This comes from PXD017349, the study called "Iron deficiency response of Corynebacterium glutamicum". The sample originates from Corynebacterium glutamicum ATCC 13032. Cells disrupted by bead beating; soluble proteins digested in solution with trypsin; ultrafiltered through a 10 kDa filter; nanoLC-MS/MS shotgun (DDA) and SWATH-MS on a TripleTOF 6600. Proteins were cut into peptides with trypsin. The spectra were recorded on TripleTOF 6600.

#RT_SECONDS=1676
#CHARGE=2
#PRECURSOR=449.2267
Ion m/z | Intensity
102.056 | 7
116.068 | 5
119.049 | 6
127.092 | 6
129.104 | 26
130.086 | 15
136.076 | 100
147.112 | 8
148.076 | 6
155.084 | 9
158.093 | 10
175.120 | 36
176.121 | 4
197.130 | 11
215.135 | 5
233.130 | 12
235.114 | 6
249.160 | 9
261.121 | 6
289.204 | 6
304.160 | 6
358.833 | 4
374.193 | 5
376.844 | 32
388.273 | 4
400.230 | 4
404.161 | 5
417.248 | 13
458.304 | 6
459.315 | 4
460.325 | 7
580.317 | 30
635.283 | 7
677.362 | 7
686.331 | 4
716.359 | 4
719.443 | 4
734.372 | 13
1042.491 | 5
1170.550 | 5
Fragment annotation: 102.056 = imm(E); 136.076 = imm(Y); 158.093 = y1-NH3+; 175.120 = y1+; 176.121 = y1+ isotope; 304.160 = y2+; 417.248 = y3+; 580.317 = y4+; 677.362 = y5+; 716.359 = y6-H2O+; 734.372 = y6+
Top hit: YGPYIER
Probability correct: 99%
Other possibilities: none found
Mods: none
Elemental formula: C42H60N10O12
Mass error: -0.4 ppm
Intensity explained: 50%
Bonds covered: 6 of 6
Source protein: DNA topoisomerase 1 (topA, Q8NTJ8)
Protein positions: 659-665
Observed mass: 896.439 Da